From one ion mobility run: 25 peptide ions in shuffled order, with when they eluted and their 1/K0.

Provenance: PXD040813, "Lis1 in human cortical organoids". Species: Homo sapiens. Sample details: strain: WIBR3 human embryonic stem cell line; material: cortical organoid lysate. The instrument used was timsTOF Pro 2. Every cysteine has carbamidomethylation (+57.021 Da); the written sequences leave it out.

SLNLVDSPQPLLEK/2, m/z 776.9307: 57.3 min, 1/K0 1.003
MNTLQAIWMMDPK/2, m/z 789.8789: 72.2 min, 1/K0 1.012
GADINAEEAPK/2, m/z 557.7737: 14.5 min, 1/K0 0.861
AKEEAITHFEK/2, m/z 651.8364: 11.7 min, 1/K0 0.919
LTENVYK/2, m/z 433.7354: 13.9 min, 1/K0 0.748
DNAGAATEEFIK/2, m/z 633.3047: 36.7 min, 1/K0 0.891
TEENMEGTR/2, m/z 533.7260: 4.3 min, 1/K0 0.813
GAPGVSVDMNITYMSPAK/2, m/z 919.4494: 58.4 min, 1/K0 1.067
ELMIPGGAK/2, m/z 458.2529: 32.2 min, 1/K0 0.755
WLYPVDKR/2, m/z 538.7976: 66.5 min, 1/K0 0.837
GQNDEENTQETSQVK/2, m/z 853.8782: 8.5 min, 1/K0 0.988
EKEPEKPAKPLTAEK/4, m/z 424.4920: 7.2 min, 1/K0 0.757
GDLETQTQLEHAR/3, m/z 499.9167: 19.2 min, 1/K0 0.757
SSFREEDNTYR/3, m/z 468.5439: 10.9 min, 1/K0 0.746
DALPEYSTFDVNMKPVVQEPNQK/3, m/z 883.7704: 60.0 min, 1/K0 0.947
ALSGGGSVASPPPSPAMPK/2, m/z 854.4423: 38.2 min, 1/K0 1.026
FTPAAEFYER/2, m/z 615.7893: 37.3 min, 1/K0 0.870
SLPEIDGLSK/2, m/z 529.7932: 43.9 min, 1/K0 0.823
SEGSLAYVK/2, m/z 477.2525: 18.7 min, 1/K0 0.795
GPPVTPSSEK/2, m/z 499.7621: 8.7 min, 1/K0 0.779
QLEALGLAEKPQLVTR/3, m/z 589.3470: 50.8 min, 1/K0 0.907
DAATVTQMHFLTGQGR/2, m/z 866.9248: 46.0 min, 1/K0 1.092
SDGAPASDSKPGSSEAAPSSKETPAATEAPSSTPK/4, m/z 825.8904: 20.4 min, 1/K0 1.020
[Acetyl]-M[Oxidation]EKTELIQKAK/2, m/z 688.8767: 15.0 min, 1/K0 0.971
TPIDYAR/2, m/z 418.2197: 16.7 min, 1/K0 0.777